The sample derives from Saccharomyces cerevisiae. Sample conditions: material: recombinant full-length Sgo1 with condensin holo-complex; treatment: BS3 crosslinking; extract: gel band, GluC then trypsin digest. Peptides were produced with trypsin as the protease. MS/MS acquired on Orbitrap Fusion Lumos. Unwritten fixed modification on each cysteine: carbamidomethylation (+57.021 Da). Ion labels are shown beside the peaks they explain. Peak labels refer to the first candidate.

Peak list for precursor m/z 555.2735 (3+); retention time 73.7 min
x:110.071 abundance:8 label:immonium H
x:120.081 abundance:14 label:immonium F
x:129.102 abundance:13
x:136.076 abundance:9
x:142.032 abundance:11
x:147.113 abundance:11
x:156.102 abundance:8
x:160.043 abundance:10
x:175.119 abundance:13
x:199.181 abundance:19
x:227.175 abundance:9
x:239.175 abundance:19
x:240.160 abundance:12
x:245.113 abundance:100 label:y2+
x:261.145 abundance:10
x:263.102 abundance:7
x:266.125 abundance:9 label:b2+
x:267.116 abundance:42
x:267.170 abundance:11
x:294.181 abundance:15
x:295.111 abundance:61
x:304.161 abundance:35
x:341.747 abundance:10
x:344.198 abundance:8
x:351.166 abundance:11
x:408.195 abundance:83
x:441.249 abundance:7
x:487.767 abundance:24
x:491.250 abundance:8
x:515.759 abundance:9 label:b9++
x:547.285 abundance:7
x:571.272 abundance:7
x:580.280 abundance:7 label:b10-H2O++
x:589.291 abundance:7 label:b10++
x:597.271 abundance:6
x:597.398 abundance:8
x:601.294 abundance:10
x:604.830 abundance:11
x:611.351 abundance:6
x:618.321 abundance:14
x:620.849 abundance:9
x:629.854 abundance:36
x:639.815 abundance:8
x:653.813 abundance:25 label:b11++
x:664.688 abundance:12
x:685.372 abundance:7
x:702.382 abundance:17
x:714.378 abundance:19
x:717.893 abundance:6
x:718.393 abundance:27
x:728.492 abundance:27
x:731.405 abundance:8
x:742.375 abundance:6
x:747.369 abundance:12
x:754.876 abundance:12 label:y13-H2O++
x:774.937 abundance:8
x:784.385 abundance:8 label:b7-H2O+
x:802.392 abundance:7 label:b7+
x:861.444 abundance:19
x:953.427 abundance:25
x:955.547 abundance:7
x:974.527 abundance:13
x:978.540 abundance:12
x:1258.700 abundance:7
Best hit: HQHGDKVDIFEIPE [likely]